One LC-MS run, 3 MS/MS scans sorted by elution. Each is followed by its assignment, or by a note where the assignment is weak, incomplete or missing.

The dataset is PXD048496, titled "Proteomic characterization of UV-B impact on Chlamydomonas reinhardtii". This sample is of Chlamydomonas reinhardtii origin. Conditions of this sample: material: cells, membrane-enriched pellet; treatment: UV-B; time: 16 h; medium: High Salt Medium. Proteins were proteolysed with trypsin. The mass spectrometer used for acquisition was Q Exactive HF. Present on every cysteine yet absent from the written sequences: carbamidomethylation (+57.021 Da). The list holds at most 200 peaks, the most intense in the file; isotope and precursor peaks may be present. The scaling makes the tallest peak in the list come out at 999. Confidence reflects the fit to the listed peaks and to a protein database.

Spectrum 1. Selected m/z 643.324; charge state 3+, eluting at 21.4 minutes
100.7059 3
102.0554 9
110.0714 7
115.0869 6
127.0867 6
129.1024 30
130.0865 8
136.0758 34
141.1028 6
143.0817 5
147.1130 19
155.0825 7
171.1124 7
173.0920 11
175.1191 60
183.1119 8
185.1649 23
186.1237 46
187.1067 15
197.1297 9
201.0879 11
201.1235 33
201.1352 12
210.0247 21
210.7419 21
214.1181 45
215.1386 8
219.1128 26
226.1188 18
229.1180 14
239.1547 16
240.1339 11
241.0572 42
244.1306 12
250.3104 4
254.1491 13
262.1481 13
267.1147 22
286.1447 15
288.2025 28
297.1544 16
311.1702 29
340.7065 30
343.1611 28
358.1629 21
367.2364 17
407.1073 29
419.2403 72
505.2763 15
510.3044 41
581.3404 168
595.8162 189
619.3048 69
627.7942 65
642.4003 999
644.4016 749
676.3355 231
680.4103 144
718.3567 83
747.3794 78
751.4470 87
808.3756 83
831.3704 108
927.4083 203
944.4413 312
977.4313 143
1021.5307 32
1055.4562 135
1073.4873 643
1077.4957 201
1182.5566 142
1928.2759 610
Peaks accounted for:
175.1191  y1 +R
419.2403  y3 +PF
676.3355  y6 +GAE
747.3794  y7 +A
977.4313  y9 +DD
510.3044  b6
581.3404  b7 +A
680.4103  b8 +V
340.7065  b8^2+
751.4470  b9 +A
214.1181  int AAA
240.1339  int PAA
311.1702  int PAAA
102.0554  imm. E
Matches: {"KPAAAAAVAAEDDAGAEPFR": 0.90}
Monoisotopic mass: 1926.9436 Da; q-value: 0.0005; Species: Chlamydomonas reinhardtii; Observed mass: 1926.950 Da; Residues whose order the peaks leave open: K1-A6, A10-E11, G15-E17, P18-F19

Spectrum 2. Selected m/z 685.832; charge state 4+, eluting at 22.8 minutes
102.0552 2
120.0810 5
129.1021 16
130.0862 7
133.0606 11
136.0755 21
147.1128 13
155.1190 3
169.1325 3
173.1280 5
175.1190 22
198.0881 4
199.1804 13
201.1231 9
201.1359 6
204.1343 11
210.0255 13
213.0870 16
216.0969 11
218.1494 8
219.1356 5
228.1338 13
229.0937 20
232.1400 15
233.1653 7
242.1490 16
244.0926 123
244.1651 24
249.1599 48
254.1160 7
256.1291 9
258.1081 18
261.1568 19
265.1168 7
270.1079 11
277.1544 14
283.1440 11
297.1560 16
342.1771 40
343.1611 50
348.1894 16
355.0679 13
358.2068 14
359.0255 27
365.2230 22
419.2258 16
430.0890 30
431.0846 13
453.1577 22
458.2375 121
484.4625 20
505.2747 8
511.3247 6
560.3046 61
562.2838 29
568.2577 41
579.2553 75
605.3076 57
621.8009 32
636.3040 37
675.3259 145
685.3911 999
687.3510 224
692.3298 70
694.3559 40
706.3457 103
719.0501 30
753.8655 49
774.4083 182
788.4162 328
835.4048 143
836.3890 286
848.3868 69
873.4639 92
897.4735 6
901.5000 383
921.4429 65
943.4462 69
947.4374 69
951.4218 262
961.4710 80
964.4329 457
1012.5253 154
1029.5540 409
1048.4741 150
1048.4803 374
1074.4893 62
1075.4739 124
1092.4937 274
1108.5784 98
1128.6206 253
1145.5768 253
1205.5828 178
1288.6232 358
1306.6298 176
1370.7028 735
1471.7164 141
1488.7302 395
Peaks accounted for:
147.1128  y1 +K
204.1343  y2 +G
261.1568  y3 +G
348.1894  y4 +S
419.2258  y5 +A
579.2553  y6 +C
836.3890  y9 +GSL
951.4218  y10 +D
1048.4741  y11 +P
568.2577  y12^2+ +S
229.0937  b2 +NN
342.1771  b3 +L
1205.5828  b11
1306.6298  b12 +T
129.1021  y1-H2O
130.0862  y1-NH3
1288.6232  b12-H2O
1488.7302  b14-H2O
198.0881  int ASG-H2O
216.0969  int ASG
270.1079  int PDG
136.0755  imm. Y
Matches: {"NNLVGHHGYVNTVTVSPDGSLCASGGK": 0.99}
Monoisotopic mass: 2739.3035 Da; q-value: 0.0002; Species: Chlamydomonas reinhardtii; Observed mass: 2739.299 Da; Residues whose order the peaks leave open: V4-N11, V13-V15, G19-L21
Looks chimeric with: YLQEETFPGER (2+), giving y1 175.1190, b2 277.1544, y4 458.2375, y5 605.3076, y8 964.4329, y9 1092.4937

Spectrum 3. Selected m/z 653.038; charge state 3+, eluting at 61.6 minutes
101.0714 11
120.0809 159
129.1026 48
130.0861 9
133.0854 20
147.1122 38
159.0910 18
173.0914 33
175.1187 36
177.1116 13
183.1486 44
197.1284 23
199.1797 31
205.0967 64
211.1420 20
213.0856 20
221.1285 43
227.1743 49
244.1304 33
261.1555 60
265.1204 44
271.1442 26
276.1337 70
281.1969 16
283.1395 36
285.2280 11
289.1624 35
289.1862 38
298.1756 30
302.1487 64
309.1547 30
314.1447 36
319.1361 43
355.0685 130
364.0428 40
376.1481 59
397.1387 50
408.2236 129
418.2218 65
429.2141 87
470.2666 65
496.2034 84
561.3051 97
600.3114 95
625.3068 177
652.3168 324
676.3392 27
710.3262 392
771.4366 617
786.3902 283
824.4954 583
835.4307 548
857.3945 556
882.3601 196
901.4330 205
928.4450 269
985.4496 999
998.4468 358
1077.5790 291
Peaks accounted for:
147.1122  y1 +K
625.3068  y5
835.4307  y7 +PL
418.2218  y7^2+
824.4954  b10
129.1026  y1-H2O
130.0861  y1-NH3
561.3051  y5-CH4SO
771.4366  y7-CH4SO
211.1420  b2-NH3
281.1969  b3-H2O
101.0714  imm. Q
Matches: {"KVAVLGAAGGIGQPLSMLM(ox)K": 0.35, "KVAVLGAAGGIGQPLSM(ox)LMK": 0.25}
The doubt is over which residue is modified.
Observed mass: 1956.092 Da